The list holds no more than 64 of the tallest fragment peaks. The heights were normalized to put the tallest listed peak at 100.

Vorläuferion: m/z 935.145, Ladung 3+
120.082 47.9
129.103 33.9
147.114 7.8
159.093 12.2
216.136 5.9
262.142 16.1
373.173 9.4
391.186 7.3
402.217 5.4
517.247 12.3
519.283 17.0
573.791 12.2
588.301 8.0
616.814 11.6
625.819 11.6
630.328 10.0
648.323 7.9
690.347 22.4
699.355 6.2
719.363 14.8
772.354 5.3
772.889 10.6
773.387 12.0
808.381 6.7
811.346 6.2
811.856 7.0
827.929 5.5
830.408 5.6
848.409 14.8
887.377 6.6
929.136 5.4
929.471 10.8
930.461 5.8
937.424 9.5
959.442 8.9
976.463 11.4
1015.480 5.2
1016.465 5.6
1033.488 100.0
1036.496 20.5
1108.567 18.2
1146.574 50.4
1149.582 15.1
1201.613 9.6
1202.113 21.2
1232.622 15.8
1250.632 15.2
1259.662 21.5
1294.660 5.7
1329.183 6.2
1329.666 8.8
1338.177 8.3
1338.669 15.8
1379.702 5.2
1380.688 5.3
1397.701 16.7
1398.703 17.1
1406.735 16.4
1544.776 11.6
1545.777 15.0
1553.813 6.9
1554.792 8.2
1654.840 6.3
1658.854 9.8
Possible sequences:
  KSWWGYEVLTFFLLGQEAEKEDK: 99%
PTMs: none
Molecular formula: C133H191N29O38
Share of listed intensity explained: 93%
Bond coverage: 21 of 22
Observed mass: 2802.413 Da
Annotated peaks: 1033.488 (y9+), 1146.574 (y10+), 120.082 (imm. F), 129.103 (y1-H2O+), 690.347 (b11-H2O++), 1259.662 (y11+), 1202.113 (y20++ M+1), 1036.496 (b8+), 1108.567 (y19++), 1398.703 (b11+ M+1), 519.283 (y4+), 1397.701 (b11+), 1406.735 (y12+), 262.142 (y2+), 1232.622 (b10-H2O+), 1338.669 (y22++ M+1), 1250.632 (b10+), 1149.582 (b9+), 1545.777 (b12+ M+1), 848.409 (y7+), 719.363 (y6+), 517.247 (y9++), 159.093 (imm. W), 573.791 (y10++), 773.387 (b12++ M+1), 616.814 (b10-H2O++), 1544.776 (b12+), 625.819 (b10++), 976.463 (y8+), 929.471 (parent-NH3+++), 772.889 (b12++), 630.328 (y11++), 1201.613 (y20++), 937.424 (b7+), 373.173 (y3-H2O+), 959.442 (y8-NH3+), 1329.666 (y22-NH3++), 1338.177 (y22++), 588.301 (b4+), 648.323 (y5+), 147.114 (y1+), 391.186 (y3+), 1553.813 (y13+), 808.381 (b6+), 1654.840 (y14+), 699.355 (b11++), 216.136 (b2+), 1294.660 (y21++), 1016.465 (y9-NH3+), 827.929 (y14++), 402.217 (b3+), 929.136 (parent-H2O+++), 1380.688 (b11-NH3+), 1379.702 (b11-H2O+), 1015.480 (y9-H2O+)

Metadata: Taxon: Homo sapiens. Proteolytic enzyme: trypsin. Precursors were fragmented using HCD.